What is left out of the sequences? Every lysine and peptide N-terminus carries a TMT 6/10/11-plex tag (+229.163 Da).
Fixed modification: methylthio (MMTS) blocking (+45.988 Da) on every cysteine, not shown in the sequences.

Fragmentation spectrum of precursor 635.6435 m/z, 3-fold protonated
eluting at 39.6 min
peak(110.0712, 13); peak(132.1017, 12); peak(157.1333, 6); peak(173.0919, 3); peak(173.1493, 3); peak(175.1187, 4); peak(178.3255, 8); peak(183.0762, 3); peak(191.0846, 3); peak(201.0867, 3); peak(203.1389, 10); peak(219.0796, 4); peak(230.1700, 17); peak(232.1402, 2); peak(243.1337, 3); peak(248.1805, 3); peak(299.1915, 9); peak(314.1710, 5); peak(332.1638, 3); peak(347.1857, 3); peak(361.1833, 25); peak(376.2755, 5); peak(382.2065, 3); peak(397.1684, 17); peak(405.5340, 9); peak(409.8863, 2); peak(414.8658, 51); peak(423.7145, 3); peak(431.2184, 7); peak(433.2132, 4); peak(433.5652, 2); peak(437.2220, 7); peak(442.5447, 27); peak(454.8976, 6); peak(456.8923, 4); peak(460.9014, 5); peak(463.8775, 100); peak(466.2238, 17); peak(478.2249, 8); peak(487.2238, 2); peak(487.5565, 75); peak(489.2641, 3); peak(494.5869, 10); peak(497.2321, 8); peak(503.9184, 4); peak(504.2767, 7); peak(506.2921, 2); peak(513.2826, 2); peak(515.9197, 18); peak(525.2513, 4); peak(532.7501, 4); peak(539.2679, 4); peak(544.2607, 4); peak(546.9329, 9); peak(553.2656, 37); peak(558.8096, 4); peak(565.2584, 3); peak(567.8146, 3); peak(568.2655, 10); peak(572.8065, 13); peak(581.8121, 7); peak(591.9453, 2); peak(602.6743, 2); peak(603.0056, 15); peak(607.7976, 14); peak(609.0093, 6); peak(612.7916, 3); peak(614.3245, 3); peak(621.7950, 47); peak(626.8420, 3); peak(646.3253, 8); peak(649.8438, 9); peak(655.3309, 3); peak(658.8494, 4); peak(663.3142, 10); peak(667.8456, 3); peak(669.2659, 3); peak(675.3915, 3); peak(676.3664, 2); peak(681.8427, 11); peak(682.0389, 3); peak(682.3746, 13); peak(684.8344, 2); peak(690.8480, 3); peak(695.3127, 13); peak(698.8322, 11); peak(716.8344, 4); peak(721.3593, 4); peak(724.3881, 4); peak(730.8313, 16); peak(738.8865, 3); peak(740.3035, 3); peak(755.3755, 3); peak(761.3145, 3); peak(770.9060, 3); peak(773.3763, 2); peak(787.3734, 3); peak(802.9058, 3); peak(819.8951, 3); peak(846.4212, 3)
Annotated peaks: 132.1017 -> y1 +L; 203.1389 -> y2 +A; 544.2607 -> y10(2+); 397.1684 -> b1 +S[+79.9663]; 565.2584 -> b3 +PA; 721.3593 -> b4 +R; 361.1833 -> b4(2+); 553.2656 -> b8(2+); 621.7950 -> b9(2+) +H; 695.3127 -> b10(2+) +M[+15.9949]; 730.8313 -> b11(2+) +A; 787.3734 -> b12(2+) +I; 314.1710 -> y3-H2O; 504.2767 -> b8-H3PO4(2+); 572.8065 -> b9-H3PO4(2+); 612.7916 -> b9-H2O(2+); 646.3253 -> b10-H3PO4(2+); 681.8427 -> b11-H3PO4(2+); 802.9058 -> b13-H3PO4(2+); 466.2238 -> a2; 332.1638 -> int(M[+15.9949]AI); 669.2659 -> int(PASEHM[+15.9949]); 110.0712 -> H immonium; 230.1700 -> cleaved tag
Proposed peptide: S[+79.9663]PARPASEHM[+15.9949]AIEAL (high, 99%)
Molecular formula: C75[13C]4H131N21[15N]O28PS
Calculated monoisotopic mass: 1903.9066 Da
Error: +1.1 ppm
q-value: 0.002
Measured neutral mass: 1903.909 Da
Peptide ends: one end was not made by the enzyme

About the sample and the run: Species sampled: Mus musculus. Sample details: strain: C57BL/6J; material: quadriceps muscle; extract: TiO2 phosphopeptide enrichment (acetyl-lysine flow-through); sex: male; mixed groups: young, aged, aged + Corylin, pooled reference. The protease here was trypsin. Instrument = Orbitrap Fusion Lumos.